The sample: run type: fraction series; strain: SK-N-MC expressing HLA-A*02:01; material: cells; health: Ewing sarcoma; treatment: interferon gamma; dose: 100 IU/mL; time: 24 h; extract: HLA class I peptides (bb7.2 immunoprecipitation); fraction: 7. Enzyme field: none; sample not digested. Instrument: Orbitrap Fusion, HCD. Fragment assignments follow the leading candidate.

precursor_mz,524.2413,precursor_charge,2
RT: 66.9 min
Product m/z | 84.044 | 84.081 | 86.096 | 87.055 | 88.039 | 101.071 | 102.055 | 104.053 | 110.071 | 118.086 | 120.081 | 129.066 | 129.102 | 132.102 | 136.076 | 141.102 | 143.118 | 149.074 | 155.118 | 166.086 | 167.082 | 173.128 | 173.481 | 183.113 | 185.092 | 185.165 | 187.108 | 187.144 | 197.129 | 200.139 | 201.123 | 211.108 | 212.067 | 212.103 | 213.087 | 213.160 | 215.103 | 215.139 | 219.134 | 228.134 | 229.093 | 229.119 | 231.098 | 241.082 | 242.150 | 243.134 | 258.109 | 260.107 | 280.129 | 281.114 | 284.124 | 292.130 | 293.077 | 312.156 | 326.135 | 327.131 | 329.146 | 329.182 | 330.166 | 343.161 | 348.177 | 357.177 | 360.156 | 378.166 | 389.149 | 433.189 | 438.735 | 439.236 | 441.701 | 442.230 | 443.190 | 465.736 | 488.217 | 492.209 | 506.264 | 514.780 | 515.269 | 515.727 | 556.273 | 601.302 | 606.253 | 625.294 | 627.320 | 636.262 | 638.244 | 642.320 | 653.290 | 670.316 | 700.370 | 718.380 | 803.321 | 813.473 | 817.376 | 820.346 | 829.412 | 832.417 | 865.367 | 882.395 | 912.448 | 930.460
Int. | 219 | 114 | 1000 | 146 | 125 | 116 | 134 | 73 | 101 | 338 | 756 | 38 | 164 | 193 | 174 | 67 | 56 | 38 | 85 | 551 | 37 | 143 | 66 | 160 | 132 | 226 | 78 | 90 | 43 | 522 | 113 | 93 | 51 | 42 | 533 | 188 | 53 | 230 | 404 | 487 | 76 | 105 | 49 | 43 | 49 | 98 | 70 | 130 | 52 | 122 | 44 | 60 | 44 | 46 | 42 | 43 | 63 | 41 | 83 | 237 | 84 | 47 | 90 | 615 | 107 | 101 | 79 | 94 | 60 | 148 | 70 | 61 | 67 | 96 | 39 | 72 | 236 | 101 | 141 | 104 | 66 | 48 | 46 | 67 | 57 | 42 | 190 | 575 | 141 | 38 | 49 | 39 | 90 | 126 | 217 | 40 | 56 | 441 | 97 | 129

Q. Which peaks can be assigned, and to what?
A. 166.09 (y1+), 281.11 (y2+), 378.17 (y3+), 492.21 (y4+), 606.25 (y5+), 820.35 (y7+), 228.13 (b2+), 343.16 (b3+), 442.23 (b4+), 556.27 (b5+), 670.32 (b6+), 882.40 (b8+), 360.16 (y3-H2O+), 803.32 (y7-NH3+), 211.11 (b2-NH3+), 326.14 (b3-NH3+), 653.29 (b6-NH3+), 865.37 (b8-NH3+), 87.06 (a1+), 200.14 (a2+), 642.32 (a6+), 515.73 (p-NH3++), 185.09 (int. PD-CO), 187.11 (int. DV-CO), 201.12 (int. LD-CO), 212.10 (int. NP), 213.09 (int. PD), 215.10 (int. DV), 229.09 (int. NN), 229.12 (int. LD), 327.13 (int. NPD), 329.15 (int. DVN), 443.19 (int. DVNN), 86.10 (imm L/I), 88.04 (imm D), 120.08 (imm F)

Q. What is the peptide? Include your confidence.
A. NLDVNNPDF (very high)
Looks chimeric with: IVMQEVETV (2+, m/z 524.27): 118.09 (y1+), 213.16 (b2+), 219.13 (y2+), 348.18 (y3+), 601.30 (b5+), 700.37 (b6+), 829.41 (b7+), 930.46 (b8+)